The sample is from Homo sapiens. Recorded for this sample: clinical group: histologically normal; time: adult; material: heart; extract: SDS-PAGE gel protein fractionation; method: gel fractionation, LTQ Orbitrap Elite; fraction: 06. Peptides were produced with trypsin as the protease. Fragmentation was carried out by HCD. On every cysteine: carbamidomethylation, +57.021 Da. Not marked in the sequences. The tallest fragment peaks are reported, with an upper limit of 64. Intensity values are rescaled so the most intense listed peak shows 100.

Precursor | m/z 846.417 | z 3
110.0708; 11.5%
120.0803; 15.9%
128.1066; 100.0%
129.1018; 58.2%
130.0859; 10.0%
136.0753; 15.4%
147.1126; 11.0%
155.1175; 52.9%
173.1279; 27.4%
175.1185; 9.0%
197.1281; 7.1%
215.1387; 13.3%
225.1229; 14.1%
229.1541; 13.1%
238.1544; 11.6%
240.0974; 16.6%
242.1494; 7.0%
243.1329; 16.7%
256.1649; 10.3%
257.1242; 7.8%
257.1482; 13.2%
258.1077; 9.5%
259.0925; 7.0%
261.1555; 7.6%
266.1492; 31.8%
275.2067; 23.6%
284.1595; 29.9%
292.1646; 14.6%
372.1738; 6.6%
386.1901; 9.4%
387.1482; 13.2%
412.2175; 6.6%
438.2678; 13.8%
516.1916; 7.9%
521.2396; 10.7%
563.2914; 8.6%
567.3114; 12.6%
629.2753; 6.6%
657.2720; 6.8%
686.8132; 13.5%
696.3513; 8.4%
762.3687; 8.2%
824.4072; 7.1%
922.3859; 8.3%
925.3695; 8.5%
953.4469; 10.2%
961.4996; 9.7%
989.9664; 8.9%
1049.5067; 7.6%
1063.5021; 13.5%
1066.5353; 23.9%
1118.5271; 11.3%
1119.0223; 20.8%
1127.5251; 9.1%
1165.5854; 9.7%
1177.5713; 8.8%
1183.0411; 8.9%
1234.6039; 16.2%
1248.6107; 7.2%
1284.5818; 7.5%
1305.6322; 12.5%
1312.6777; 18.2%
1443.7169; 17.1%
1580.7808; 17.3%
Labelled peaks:
147.1126	y1 +K
275.2067	y2 +K
438.2678	y3 +Y
567.3114	y4 +E
696.3513	y5 +E
824.4072	y6 +Q
953.4469	y7 +E
1066.5353	y8 +L
1312.6777	y10 +FV
1443.7169	y11 +M
1580.7808	y12 +H
989.9664	y15++ +FNH
1063.5021	y16++ +F
1127.5251	y17++ +Q
284.1595	b2 +(+42.01)-LQ
412.2175	b3 +Q
686.8132	b10++
129.1018	y1-H2O
130.0859	y1-NH3
1049.5067	y8-NH3
1118.5271	y17-H2O++
1119.0223	y17-NH3++
1183.0411	y18-NH3++
266.1492	b2-H2O
128.1066	a1
256.1649	a2
215.1387	internal LE-CO
225.1229	internal LE-H2O
240.0974	internal EQ-H2O
243.1329	internal LE
257.1242	internal QQ
258.1077	internal EQ
259.0925	internal EE
292.1646	internal YK
387.1482	internal EQE
516.1916	internal EQEE
110.0708	immonium H
120.0803	immonium F
136.0753	immonium Y
Assignment: (+42.01)-LQQFFNHHMFVLEQEEYKK
Confidence in the match: 0.99
Elemental formula: C118H169N29O32S | Theoretical neutral mass: 2536.2209 Da | Matched intensity: 69% | Bonds covered: 15 of 18